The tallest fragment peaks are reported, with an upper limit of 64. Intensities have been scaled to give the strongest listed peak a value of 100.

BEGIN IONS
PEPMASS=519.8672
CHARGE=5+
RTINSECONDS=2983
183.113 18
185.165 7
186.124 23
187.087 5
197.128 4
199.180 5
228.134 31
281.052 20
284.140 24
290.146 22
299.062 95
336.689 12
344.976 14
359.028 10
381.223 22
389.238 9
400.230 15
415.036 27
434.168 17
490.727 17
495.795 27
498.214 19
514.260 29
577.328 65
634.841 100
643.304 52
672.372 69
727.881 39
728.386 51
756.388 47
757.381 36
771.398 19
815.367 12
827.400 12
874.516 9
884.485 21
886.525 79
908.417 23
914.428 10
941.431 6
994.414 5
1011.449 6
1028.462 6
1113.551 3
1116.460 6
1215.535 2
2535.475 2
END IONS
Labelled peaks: 381.223 (y6²⁺) | 495.795 (y8²⁺ +TK) | 577.328 (y9²⁺ +Y) | 634.841 (y10²⁺ +D) | 727.881 (y11²⁺ +W) | 771.398 (y12²⁺ +S) | 228.134 (b2 +LN) | 728.386 (y11²⁺ 13C)
Peptide matches:
1. LNVIRNDNDSWDYTKPYLGRR [90%]
Intensity explained: 31%; Bonds covered: 7 of 20; Species: Mus musculus; Observed mass: 2594.300 Da
Looks chimeric with: RELDELKPWIEK (3+), giving 389.238 (y3) | 514.260 (b4) | 643.304 (b5) | 672.372 (y5) | 756.388 (b6) | 884.485 (b7)

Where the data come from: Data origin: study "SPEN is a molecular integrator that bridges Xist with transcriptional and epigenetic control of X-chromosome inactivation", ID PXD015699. Organism(s): Mus musculus. Sample details: material: nuclear extract; extract: GFP-trap immunoprecipitate. Digestion of the proteins employed trypsin. How were the spectra acquired? On Q Exactive HF-X, using HCD.